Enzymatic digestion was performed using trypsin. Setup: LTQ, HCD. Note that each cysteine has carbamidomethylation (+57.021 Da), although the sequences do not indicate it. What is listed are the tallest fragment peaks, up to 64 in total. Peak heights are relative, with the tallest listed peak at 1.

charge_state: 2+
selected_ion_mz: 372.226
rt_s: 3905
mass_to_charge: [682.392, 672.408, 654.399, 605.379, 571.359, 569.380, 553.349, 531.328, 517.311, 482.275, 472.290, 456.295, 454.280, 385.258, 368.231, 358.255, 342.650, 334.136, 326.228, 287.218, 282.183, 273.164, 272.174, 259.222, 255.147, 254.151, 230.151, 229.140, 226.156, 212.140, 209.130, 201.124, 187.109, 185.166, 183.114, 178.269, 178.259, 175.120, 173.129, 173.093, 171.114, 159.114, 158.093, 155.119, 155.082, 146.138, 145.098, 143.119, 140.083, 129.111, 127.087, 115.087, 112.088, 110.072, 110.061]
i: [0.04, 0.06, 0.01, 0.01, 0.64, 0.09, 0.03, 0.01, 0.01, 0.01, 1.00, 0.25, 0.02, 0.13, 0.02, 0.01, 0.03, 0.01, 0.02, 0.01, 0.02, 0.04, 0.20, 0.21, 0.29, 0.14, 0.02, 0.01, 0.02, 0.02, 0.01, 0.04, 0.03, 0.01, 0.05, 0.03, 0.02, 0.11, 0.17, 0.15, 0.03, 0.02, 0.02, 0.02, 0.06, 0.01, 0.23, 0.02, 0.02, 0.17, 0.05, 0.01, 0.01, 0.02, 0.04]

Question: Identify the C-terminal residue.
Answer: R, that is, arginine.

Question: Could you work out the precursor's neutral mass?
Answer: Evaluating 2 × (m/z − 1.00728) gives 742.437 Da.

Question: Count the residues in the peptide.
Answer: A total of 7 residues.

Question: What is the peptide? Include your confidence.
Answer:
1. LSASLPR | 0.98

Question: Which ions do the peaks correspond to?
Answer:
472.290	y4
255.147	y2-NH3
272.174	y2
173.129	a2
254.151	b3-H2O
385.258	y3
175.120	y1
183.114	b2-H2O
201.124	b2
158.093	y1-NH3
368.231	y3-NH3
454.280	y4-H2O
112.088	imm(R-NH3)

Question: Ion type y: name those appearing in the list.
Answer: y1, y2, y3 and y4.